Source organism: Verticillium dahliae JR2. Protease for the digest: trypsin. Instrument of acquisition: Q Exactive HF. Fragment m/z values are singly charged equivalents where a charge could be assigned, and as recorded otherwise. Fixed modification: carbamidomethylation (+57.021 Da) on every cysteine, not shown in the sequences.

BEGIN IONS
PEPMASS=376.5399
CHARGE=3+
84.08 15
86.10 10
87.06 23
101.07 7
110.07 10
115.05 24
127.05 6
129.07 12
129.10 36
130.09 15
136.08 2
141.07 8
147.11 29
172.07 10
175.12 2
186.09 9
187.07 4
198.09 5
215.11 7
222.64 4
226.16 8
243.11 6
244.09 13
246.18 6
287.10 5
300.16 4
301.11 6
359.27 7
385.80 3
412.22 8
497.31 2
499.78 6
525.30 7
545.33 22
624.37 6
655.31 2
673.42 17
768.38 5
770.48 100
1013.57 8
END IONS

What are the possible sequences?
GGGADPKADIVK
Posterior probability: 0.99

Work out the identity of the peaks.
84.08 K-NH3 immonium; 86.10 L/I immonium; 87.06 a2; 101.07 internal-GA-CO; 115.05 b2; 129.07 internal-GA; 129.10 y1-H2O; 130.09 y1-NH3; 147.11 y1; 172.07 b3; 186.09 internal-GGA; 187.07 internal-AD; 215.11 a4; 226.16 internal-PK; 243.11 b4; 244.09 internal-GAD; 246.18 y2; 300.16 internal-ADI; 301.11 internal-GGAD; 359.27 y3; 412.22 internal-ADPK; 525.30 internal-PKADI; 545.33 y5; 624.37 internal-PKADIV; 673.42 y6; 770.48 y7; 1013.57 y10

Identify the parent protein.
ATP-dependent RNA helicase DOB1 (BJF96_g3877, A0AA44WN79), residues 407 to 418 (not unique: other genes encoding it, 1).

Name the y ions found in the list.
y1, y2, y3, y5, y6, y7 and y10.

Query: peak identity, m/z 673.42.
The annotation at m/z 673.42 is y6, which stands for the last 6 residues (KADIVK), charge 1+.